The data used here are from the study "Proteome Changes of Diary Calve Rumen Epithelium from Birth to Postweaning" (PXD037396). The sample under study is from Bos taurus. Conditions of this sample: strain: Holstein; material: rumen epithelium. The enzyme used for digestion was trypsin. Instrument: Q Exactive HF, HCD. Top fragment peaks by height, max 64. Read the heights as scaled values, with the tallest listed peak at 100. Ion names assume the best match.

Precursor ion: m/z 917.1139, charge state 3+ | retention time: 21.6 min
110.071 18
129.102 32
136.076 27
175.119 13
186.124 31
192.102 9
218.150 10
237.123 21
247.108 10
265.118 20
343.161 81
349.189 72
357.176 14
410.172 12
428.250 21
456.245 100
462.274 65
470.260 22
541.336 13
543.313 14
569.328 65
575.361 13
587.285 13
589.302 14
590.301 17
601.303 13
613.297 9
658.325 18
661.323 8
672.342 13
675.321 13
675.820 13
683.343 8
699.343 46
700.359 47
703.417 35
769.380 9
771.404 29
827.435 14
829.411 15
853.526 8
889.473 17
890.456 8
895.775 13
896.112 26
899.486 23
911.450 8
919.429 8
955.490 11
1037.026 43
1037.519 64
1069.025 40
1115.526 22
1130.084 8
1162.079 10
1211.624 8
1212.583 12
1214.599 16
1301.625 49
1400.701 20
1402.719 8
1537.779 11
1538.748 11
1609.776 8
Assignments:
y1 +R 175.119
y5 699.343
y6 +K 827.435
y7 +Q 955.490
y8 +C[+57.0215] 1115.526
y9 +V 1214.599
y10 +S 1301.625
y11 +V 1400.701
y12 +H 1537.779
y12++ 769.380
y18++ 1069.025
b2 +YT 265.118
b5 +YGK 613.297
b11 1212.583
b12++ +H 675.321
y18-CH4SO++ 1037.026
b2-H2O 247.108
b3-H2O 410.172
a2 237.123
precursor-CH4SO+++ 895.775
precursor-NH3+++ 911.450
int(YGK) 349.189
immonium H 110.071
immonium Y 136.076
b12++ isotope 675.820
precursor-CH4SO+++ isotope 896.112
y18-CH4SO++ isotope 1037.519
Assignment: YTYGKPM[+15.9949]QGVAHVSVC[+57.0215]QKPYTYR
Conf.: firm
Formula: C123H185N33O35S2
Mass error: +1.7 ppm
Matched intensity: 43%
Cleavages seen: 11 of 22
Protein: Alpha-2-macroglobulin like 1 (A2ML1, F1MB32)
Position in protein: 246-268
Protein's organism: Bos taurus
Neutral mass: 2748.320 Da
Order taken from the database: Y1-T2, Y3-K5, P6-A11, P19-Y22